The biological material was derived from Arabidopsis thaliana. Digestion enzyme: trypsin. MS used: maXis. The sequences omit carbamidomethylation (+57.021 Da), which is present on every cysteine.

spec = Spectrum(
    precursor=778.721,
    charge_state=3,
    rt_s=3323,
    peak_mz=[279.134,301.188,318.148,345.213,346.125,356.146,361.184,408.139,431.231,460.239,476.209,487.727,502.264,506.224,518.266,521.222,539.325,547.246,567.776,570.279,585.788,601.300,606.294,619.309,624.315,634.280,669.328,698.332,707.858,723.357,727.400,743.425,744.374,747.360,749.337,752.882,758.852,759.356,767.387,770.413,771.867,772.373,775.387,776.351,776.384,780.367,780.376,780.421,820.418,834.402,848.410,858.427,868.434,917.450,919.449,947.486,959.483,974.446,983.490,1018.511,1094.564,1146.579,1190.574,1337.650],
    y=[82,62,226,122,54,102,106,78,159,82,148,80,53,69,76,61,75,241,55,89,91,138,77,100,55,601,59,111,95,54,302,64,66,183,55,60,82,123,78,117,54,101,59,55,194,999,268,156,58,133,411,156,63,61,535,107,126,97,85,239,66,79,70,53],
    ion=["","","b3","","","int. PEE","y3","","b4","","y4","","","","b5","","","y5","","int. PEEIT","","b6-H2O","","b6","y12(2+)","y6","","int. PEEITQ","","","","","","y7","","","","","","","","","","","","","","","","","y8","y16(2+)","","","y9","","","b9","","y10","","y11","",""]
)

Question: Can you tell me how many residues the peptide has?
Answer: Residues: 22.

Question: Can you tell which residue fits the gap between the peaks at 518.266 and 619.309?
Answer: For a gap of 101.043, the match is threonine (T), with residue mass 101.048.

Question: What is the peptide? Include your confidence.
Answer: AVM[Oxidation]ISTPEEITQVATISAN[Deamidated]GER, firm, 98%